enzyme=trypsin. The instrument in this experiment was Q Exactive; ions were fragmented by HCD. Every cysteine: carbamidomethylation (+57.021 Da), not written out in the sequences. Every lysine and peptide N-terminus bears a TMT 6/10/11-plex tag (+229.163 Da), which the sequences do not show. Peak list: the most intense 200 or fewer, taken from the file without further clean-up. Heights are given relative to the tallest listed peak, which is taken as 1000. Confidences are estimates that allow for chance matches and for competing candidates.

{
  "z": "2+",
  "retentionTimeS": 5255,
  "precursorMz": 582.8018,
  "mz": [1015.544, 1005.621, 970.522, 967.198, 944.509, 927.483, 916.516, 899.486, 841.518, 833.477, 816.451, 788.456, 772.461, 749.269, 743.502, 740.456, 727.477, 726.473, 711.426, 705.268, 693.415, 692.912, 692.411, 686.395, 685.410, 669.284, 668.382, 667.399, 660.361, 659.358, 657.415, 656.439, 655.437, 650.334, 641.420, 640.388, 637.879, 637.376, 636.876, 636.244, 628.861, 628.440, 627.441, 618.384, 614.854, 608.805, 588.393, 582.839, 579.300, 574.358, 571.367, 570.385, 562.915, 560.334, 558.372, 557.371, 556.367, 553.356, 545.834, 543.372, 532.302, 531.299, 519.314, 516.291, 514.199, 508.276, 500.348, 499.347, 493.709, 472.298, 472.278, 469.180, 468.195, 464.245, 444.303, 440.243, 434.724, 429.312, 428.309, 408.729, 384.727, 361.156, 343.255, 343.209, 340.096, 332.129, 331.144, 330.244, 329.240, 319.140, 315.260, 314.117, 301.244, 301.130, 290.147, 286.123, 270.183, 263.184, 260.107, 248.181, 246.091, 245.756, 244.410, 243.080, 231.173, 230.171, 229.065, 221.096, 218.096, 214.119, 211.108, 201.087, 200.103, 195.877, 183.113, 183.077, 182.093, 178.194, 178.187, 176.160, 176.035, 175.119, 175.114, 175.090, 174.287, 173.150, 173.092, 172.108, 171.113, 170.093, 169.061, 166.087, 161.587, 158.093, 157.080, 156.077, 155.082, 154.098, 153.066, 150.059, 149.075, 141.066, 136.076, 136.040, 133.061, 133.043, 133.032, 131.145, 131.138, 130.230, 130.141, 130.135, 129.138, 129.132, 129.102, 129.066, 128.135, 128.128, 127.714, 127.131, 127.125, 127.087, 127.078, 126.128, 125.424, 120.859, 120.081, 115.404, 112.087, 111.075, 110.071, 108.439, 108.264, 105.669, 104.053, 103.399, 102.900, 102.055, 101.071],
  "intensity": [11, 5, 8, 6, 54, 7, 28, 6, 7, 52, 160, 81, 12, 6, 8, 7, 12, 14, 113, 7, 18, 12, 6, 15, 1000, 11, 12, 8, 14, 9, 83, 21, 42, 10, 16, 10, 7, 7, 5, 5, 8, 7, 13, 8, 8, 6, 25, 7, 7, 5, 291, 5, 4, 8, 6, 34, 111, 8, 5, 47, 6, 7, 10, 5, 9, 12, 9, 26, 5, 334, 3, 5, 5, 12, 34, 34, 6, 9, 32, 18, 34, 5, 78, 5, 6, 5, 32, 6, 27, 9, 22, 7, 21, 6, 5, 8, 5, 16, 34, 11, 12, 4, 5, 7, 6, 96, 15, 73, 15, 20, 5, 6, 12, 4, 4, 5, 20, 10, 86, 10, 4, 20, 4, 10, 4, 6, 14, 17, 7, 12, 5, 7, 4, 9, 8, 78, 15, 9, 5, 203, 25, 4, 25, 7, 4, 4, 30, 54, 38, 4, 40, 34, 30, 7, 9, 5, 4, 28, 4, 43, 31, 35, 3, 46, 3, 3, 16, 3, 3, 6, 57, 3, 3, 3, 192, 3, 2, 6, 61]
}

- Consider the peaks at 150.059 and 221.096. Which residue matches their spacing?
  The observed gap, 71.037, agrees with the residue mass of alanine (A), 71.037.

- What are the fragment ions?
  y1 +M (150.06); y2 +A (221.10); b1 +L (343.26); b2 +E (472.30); b3 +V (571.37); b4 +N (685.41); b5 +M (816.45); b6 +Q (944.51); b7 +A (1015.54); y3-H2O (331.14); y3-NH3 (332.13); b3-H2O (553.36); b4-H2O (667.40); b4-NH3 (668.38); b6-NH3 (927.48); a1 (315.26); a2 (444.30); a3 (543.37); a4 (657.42); a5 (788.46); a6 (916.52); int(QA-CO) (172.11); int(QA) (200.10); int(VN) (214.12); int(NM-CO) (218.10); int(NM) (246.09); int(MQ) (260.11); imm(Q) (101.07); imm(E) (102.06); imm(M) (104.05); tag ion (230.17); tag reporter (126.13); tag reporter (127.13); tag reporter (127.13); tag reporter (128.13); tag reporter (128.14); tag reporter (129.13); tag reporter (129.14); tag reporter (130.14); tag reporter (130.14); tag reporter (131.14); tag reporter (131.15); tag ion M+1 (231.17)

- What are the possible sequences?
  LEVNMQAM 0.99

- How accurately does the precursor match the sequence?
  Theory gives m/z 582.8014; the error is then +0.8 ppm.

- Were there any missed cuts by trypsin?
  There are none.

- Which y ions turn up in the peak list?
  y1 and y2.